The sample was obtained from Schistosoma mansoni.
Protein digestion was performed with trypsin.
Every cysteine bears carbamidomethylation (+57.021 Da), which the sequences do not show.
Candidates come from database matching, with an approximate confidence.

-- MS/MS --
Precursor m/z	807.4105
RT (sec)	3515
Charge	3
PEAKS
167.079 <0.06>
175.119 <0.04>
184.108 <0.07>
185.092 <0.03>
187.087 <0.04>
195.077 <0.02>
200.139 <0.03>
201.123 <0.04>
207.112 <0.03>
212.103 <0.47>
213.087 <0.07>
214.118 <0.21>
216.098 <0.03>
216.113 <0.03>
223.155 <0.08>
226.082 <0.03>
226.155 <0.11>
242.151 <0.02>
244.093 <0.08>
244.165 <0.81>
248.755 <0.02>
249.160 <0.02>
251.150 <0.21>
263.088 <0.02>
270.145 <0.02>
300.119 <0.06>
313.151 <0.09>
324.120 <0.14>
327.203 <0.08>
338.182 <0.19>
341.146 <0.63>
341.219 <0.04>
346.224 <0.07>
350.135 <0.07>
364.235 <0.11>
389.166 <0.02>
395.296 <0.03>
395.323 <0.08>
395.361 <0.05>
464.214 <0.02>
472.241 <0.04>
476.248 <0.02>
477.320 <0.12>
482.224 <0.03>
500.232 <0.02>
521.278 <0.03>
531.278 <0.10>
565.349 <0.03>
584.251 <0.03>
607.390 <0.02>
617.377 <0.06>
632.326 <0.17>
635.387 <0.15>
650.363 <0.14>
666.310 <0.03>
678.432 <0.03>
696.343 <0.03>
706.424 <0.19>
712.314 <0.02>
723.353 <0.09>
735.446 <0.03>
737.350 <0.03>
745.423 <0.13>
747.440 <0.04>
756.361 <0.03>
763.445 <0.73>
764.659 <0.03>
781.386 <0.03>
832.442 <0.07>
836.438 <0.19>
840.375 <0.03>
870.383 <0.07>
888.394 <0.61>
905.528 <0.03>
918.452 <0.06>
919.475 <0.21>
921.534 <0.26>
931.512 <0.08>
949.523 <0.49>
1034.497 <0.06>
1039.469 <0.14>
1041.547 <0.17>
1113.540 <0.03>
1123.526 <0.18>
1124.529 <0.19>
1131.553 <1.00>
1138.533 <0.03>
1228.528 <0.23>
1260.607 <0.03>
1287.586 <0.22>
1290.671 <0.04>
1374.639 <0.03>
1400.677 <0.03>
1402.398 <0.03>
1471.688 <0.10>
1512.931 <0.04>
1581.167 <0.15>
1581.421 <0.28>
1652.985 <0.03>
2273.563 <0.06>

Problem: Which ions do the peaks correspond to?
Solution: {"internal PN-CO": 184.108, "internal PD-CO": 185.092, "internal LS": 201.123, "internal PN": 212.103, "internal PD": 213.087, "internal NE-CO": 216.098, "a(2)": 223.155, "internal NE-H2O": 226.082, "y(2)-H2O": 226.155, "internal NE": 244.093, "y(2)": 244.165, "b(2)": 251.150, "internal PDS": 300.119, "internal PNE": 341.146, "b(3)-H2O": 346.224, "b(3)": 364.235, "internal TTAD": 389.166, "b(4)": 477.320, "internal PDSSL": 500.232, "y(5)": 531.278, "a(6)": 607.390, "b(6)-H2O": 617.377, "y(6)": 632.326, "b(6)": 635.387, "a(7)": 678.432, "b(7)": 706.424, "b(8)": 763.445, "y(8)": 832.442, "y(9)": 919.475, "a(9)": 921.534, "b(9)-H2O": 931.512, "b(9)": 949.523, "y(10)": 1034.497, "y(11)-H2O": 1113.540, "y(11)": 1131.553, "y(12)": 1260.607, "y(13)": 1374.639, "y(14)": 1471.688}

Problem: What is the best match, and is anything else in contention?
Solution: HLLLSAAGWPNEPDSSLTTADPK, confident

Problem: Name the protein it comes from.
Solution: Striatin, putative (A0A3Q0KRZ7), residues 194 to 216.

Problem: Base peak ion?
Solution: The peak at m/z 1131.553 comes from y(11), that is, the last 11 residues (PDSSLTTADPK), charge 1+.